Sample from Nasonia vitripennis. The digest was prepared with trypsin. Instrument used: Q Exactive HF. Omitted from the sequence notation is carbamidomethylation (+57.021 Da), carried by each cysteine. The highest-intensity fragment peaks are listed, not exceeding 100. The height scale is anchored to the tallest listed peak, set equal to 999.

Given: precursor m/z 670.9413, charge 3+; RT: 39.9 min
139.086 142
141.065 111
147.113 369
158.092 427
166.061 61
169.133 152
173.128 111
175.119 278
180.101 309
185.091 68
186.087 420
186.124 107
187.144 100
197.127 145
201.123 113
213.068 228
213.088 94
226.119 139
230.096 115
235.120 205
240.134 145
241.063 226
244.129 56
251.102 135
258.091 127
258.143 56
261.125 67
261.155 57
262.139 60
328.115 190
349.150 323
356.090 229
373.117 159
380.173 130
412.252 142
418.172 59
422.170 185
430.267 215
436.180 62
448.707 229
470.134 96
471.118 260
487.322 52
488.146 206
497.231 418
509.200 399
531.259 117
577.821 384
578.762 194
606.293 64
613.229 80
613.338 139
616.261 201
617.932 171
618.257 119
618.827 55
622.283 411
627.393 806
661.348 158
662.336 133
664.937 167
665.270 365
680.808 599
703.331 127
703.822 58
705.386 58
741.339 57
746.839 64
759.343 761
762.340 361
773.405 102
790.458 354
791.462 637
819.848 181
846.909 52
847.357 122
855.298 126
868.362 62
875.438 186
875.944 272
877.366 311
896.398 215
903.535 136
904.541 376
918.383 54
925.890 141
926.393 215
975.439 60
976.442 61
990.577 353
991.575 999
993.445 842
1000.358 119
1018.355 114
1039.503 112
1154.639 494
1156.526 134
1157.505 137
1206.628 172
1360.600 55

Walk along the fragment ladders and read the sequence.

The precursor is at m/z 670.9413, its charge is 3+, and its neutral mass is 2009.802 Da.

y series | from C-terminus | start H2O + H+ (19.018):
y1 147.113: +128.095 = K
y2 262.139: +115.026 = D
y3 422.170: +160.031 = C(+57.02)
y4 509.200: +87.030 = S
y5 622.283: +113.083 = L/I
y6 759.343: +137.060 = H
y7 896.398: +137.055 = H
y8 993.445: +97.047 = P
y9 1156.526: +163.081 = Y
y11 1360.600: +204.074 = maybe F + G, or G + M(+15.99); order not shown
Gap from the last y ion to MH+: 650.21 = a gap of unknown composition

b ions in order from the N-terminus, measured from a proton (1.007):
b2 258.091: +257.084 = maybe C(+57.02) + P, or E + Q; order not shown
b3 373.117: +115.026 = D
b4 488.146: +115.029 = D
b? 855.298: +367.152 = a gap of unknown composition
b? 1018.355: +163.057 = Y

From b 488.146, y 1360.600 and the neutral mass: 163.07 = Y

Putting the steps together: [gap 257.084]DDY[gap 204.074]YPHHLSCDK. This is not a full sequence. Any L could be I.

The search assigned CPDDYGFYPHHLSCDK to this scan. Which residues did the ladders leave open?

C[Carbamidomethyl]P accounts for the 257.084 gap (calc. 257.083).
GF accounts for the 204.074 gap (calc. 204.090).
Whole peptide: calculated 2009.804 Da, measured 2009.802.

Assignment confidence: 99%
Identified fragments:
| m/z | ion |
|---|---|
| 147.11 | y1 |
| 262.14 | y2 |
| 422.17 | y3 |
| 509.20 | y4 |
| 622.28 | y5 |
| 759.34 | y6 |
| 380.17 | y6++ |
| 896.40 | y7 |
| 448.71 | y7++ |
| 993.45 | y8 |
| 497.23 | y8++ |
| 1156.53 | y9 |
| 578.76 | y9++ |
| 1360.60 | y11 |
| 680.81 | y11++ |
| 762.34 | y12++ |
| 819.85 | y13++ |
| 877.37 | y14++ |
| 925.89 | y15++ |
| 258.09 | b2 |
| 373.12 | b3 |
| 488.15 | b4 |
| 855.30 | b7 |
| 1018.36 | b8 |
| 244.13 | y2-H2O |
| 741.34 | y6-H2O |
| 975.44 | y8-H2O |
| 976.44 | y8-NH3 |
| 868.36 | y14-H2O++ |
| 470.13 | b4-H2O |
| 1000.36 | b8-H2O |
| 230.10 | a2 |
| 664.94 | p-H2O+++ |
| 665.27 | p-NH3+++ |
| 328.12 | int(PDD) |
| 926.39 | y15++ 13C |
Another precursor seems to contribute: NAYSLYPNKLR (2+), giving y1 175.12, b2 186.09, b3 349.15, b4 436.18, y5 627.39, y6 790.46, y7 903.54, y8 990.58